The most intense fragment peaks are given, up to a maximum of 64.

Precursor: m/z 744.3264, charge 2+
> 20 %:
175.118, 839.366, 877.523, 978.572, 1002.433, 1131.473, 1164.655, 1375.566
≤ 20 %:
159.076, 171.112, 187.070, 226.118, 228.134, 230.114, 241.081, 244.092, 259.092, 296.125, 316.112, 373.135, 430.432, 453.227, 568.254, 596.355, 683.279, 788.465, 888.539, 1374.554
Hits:
1. IGGEEYGVDDFMR, firm, 99%
Theoretical neutral mass: 1486.6398 Da | Matched intensity: 58% | Bonds covered: 10 of 12 | Protein: Beta-lactamase-related domain-containing protein (PA5542, Q9HT32) | Protein positions: 85-97 | Taxon: Pseudomonas aeruginosa | Precursor neutral mass: 1486.638 Da | Order taken from the database: G7-V8, F11-M12
What each peak is:
  159.076 internal-GE-CO
  171.112 b(2)+
  175.118 y(1)+
  187.070 internal-GE
  228.134 b(3)+
  241.081 internal-EE-H2O
  244.092 internal-GGE
  259.092 internal-EE
  316.112 internal-GEE
  373.135 internal-GGEE
  453.227 y(3)+
  568.254 y(4)+
  683.279 y(5)+
  839.366 y(7)+
  1002.433 y(8)+
  1131.473 y(9)+
  1374.554 y(12)+

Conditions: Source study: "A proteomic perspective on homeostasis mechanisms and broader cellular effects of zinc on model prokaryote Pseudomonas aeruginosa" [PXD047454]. Taxonomy: Pseudomonas aeruginosa PAO1. Conditions of this sample: material: cells; medium: M9 minimal medium; time: 16 h (mid-log phase). The proteins underwent trypsin digestion. Source instrument: Q Exactive.